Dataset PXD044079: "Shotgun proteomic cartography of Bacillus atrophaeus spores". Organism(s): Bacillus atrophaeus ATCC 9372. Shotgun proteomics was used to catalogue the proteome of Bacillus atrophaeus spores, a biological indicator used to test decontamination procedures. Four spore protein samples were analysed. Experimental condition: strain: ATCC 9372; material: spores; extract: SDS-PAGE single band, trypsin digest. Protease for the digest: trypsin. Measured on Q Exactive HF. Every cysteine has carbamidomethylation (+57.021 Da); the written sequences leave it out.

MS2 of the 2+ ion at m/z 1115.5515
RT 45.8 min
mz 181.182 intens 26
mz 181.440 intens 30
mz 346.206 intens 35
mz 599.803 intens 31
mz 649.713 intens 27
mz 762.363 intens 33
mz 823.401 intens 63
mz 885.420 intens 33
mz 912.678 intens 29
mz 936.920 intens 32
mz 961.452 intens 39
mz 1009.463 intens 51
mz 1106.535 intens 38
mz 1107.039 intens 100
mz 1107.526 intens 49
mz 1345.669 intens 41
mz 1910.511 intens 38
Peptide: IVEQDGKDAANKAQSEAEAAGK (0.90)
Modifications: none; Elemental formula: C91H152N28O37; Mass error: +0.5 ppm; Intensity explained: 62%; Backbone bonds with an ion: 6 of 21
Marked peaks: y4 at 346.21, y8 at 762.36, y17^2 at 823.40, b8 at 885.42, y10 at 961.45, y20^2 at 1009.46, prec-H2O^2 at 1106.54, prec-NH3^2 at 1107.04, y14 at 1345.67